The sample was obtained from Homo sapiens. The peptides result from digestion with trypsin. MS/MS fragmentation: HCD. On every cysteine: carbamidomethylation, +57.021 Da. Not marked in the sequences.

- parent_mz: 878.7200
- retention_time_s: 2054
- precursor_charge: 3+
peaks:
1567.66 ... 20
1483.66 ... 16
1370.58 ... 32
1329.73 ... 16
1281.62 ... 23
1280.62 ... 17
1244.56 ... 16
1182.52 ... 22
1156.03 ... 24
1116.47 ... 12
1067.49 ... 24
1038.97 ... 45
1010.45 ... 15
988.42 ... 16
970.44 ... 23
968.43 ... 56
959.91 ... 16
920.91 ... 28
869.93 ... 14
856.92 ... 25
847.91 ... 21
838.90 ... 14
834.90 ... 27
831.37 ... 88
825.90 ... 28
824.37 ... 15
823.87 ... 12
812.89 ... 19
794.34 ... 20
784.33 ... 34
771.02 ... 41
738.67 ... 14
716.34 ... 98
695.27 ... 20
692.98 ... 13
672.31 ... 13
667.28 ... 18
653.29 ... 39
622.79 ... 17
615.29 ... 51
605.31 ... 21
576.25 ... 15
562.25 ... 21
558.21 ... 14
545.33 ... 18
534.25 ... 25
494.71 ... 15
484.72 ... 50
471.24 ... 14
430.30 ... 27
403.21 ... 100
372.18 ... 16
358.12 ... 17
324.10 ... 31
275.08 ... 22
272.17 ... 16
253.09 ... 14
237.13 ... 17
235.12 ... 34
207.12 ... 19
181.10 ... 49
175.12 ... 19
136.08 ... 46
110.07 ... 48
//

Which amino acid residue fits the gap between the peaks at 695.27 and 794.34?
The peaks are 99.07 apart, matching valine (V) with residue mass 99.07.

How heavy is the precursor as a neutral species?
2633.138 Da, calculated as (m/z − 1.00728) × 3.

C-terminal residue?
That is arginine (R).

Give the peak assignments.
110.07: imm(H)
136.08: imm(Y)
175.12: y_1
207.12: PH-28 internal
235.12: PH internal
237.13: HV internal
253.09: HD internal
272.17: y_2
324.10: b_2
372.18: PHH internal
403.21: y_3
471.24: PHHV internal
484.72: y_8(2+)
494.71: b_8(2+)
534.25: y_9(2+)
558.21: b_4
576.25: b_9(2+)
615.29: y_5
667.28: a_5
695.27: b_5
716.34: y_6
738.67: y_19(3+)
771.02: y_20(3+)
784.33: b_13(2+)
794.34: b_6
823.87: y_14(2+)
824.37: y_21(3+)
831.37: y_7
920.91: y_16(2+)
959.91: b_16(2+)
968.43: y_8
970.44: y_17(2+)
988.42: b_8
1038.97: y_18(2+)
1067.49: y_9
1116.47: b_19(2+)
1156.03: y_20(2+)
1182.52: y_10
1370.58: y_12
1483.66: y_13
1567.66: b_13

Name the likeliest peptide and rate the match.
YCPHHVGHYLGMDVHDTPDMPR
Confidence: 0.99